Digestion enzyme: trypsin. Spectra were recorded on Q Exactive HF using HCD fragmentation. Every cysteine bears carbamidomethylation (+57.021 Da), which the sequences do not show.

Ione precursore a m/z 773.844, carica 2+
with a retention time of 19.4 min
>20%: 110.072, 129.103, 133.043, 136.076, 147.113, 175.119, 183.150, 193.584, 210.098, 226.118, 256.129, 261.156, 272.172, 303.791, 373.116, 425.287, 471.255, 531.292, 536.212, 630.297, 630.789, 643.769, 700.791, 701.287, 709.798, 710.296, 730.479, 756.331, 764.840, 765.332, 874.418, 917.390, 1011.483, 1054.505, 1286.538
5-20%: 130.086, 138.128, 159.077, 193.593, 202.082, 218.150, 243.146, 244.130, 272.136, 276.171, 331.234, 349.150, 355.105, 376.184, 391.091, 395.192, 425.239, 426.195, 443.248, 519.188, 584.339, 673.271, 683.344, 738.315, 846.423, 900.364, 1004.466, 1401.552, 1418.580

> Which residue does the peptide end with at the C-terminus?
Lysine, i.e. K.

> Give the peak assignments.
  147.11 y1
  261.16 y2
  376.18 y3
  536.21 y4
  673.27 y5
  917.39 y7
  159.08 b2
  630.30 b5
  874.42 b7
  1011.48 b8
  1286.54 b10
  643.77 b10^2
  700.79 b11^2
  129.10 y1-18
  130.09 y1-17
  243.15 y2-18
  244.13 y2-17
  519.19 y4-17
  900.36 y7-17
  846.42 a7
  764.84 parent-18^2
  765.33 parent-17^2
  110.07 imm(H)
  133.04 imm(C(cam))
  701.29 b11^2 13C

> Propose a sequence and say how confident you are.
TGEWRPFHCDNK
Match confidence: 90%

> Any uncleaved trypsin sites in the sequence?
Zero.

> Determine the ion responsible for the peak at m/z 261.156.
The ion at m/z 261.156 is y2, corresponding to the last 2 residues (NK), charge 1+.

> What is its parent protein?
Uncharacterized protein LOC116303434 isoform X1 (LOC116303434, A0A6P8IP60, Actinia tenebrosa), residues 570 to 581.